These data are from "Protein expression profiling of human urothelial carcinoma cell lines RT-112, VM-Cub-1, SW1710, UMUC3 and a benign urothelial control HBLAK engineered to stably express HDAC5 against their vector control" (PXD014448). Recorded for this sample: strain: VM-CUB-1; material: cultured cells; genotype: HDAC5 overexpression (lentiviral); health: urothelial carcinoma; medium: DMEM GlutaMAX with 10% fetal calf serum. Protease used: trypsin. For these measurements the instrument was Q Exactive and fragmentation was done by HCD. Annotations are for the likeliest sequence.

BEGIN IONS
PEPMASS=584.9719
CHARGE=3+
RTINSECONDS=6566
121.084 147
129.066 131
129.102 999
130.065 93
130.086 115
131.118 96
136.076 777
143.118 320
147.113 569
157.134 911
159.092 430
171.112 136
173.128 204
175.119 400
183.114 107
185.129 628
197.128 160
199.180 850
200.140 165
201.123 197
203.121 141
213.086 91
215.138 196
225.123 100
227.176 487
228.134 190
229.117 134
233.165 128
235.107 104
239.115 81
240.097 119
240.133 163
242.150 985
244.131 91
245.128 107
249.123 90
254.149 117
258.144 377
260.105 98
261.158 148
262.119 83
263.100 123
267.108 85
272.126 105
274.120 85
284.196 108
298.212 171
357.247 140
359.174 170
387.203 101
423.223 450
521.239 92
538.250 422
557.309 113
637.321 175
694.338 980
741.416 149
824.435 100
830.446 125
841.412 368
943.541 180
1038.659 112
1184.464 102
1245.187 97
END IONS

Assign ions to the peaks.
  147.113 y1
  423.223 y3
  538.250 y4
  637.321 y5
  694.338 y6
  841.412 y7
  185.129 b2
  298.212 b3
  557.309 b5
  129.102 y1-H2O
  130.086 y1-NH3
  258.144 y2-H2O
  157.134 a2
  272.126 int. GVD
  359.174 int. QMV

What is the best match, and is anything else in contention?
  ALLQMVQQFGVDFEK (prob. 0.99)

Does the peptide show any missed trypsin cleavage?
The peptide contains none.

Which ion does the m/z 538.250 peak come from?
m/z 538.250 = y4; the last 4 residues (DFEK), charge 1+.